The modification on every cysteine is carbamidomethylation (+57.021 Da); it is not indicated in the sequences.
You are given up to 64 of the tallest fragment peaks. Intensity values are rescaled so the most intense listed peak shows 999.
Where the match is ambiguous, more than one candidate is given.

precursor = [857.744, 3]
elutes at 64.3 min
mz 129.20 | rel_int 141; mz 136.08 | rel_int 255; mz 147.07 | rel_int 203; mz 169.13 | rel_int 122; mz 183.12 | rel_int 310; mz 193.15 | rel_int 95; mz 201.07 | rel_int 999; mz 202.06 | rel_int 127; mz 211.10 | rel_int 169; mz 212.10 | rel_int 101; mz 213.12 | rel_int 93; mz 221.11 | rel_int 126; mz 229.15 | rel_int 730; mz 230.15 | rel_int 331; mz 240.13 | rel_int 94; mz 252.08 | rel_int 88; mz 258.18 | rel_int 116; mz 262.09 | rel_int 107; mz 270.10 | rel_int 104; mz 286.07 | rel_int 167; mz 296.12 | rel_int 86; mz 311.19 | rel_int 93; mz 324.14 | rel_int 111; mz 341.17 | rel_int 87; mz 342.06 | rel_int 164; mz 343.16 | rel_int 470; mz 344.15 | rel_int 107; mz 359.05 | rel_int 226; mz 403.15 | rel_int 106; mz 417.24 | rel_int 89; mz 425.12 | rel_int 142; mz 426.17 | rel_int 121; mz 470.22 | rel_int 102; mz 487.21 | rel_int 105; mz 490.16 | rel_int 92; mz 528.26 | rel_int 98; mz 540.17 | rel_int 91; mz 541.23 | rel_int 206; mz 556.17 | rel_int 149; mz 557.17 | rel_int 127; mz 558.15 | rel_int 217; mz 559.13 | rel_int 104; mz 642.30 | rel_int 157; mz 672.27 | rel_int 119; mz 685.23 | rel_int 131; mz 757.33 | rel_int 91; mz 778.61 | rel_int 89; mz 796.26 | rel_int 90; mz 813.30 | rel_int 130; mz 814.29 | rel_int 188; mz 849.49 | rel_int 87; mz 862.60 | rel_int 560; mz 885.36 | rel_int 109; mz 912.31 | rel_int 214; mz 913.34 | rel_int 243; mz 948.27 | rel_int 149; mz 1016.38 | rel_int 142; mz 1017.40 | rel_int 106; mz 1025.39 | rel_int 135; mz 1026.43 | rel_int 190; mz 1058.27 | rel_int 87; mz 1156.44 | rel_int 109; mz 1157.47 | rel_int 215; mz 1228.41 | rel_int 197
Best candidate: EVIDGYGNPATFYQMQDNGKPVK
Estimated confidence: 99%
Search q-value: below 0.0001
Precursor neutral mass: 2570.210 Da
Peak assignments: 147.07 is y1, 343.16 is y3, 528.26 is y5, 642.30 is y6, 757.33 is y7, 885.36 is y8, 814.29 is y14++, 862.60 is y15++, 1058.27 is y19++, 342.06 is b3, 211.10 is b2-H2O, 324.14 is b3-H2O, 201.07 is a2, 229.15 is b2 or b4++, 778.61 is y13++ or b14++, 1016.38 is b10 or y9, 136.08 is imm(Y)

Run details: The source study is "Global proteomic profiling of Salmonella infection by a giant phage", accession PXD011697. The sample was taken from Salmonella phage SPN3US. Recorded for this sample: material: cells; medium: M9CA medium with glucose. Proteolytic enzyme: trypsin. Spectra were acquired on Orbitrap Fusion Lumos. Fragments were measured at unit resolution, so match them within 0.5 m/z.